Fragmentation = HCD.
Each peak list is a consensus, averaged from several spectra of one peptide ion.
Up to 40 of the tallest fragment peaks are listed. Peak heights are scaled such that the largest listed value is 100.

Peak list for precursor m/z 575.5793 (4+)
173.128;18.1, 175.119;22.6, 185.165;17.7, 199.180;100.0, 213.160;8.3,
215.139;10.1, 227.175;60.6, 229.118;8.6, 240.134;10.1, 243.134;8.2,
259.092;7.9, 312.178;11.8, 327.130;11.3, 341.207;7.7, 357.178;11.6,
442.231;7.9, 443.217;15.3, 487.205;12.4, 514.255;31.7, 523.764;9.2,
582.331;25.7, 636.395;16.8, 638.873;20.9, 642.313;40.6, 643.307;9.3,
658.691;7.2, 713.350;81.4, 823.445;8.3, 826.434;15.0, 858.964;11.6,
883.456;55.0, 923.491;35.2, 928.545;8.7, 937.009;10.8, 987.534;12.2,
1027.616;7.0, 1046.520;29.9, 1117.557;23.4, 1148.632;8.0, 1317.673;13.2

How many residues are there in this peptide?
Length: 22 residues.

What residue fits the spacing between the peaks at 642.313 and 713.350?
Measured gap 71.037 versus residue mass 71.037: a match to alanine (A).

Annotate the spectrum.
175.119 (y1); 312.178 (y2); 443.217 (y3); 514.255 (y4); 642.313 (y5); 713.350 (y6); 357.178 (y6(2+)); 826.434 (y7); 883.456 (y8); 442.231 (y8(2+)); 1046.520 (y9); 523.764 (y9(2+)); 1117.557 (y10); 1317.673 (y12); 823.445 (y15(2+)); 858.964 (y16(2+)); 937.009 (y18(2+)); 987.534 (y19(2+)); 658.691 (y19(3+)); 227.175 (b2); 199.180 (a2); 185.165 (int. LV-CO); 213.160 (int. LV); 643.307 (y5 M+1)

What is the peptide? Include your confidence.
* ILVTGVASKLSIAYGIAQAMHR (confidence 99%)

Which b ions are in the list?
b2.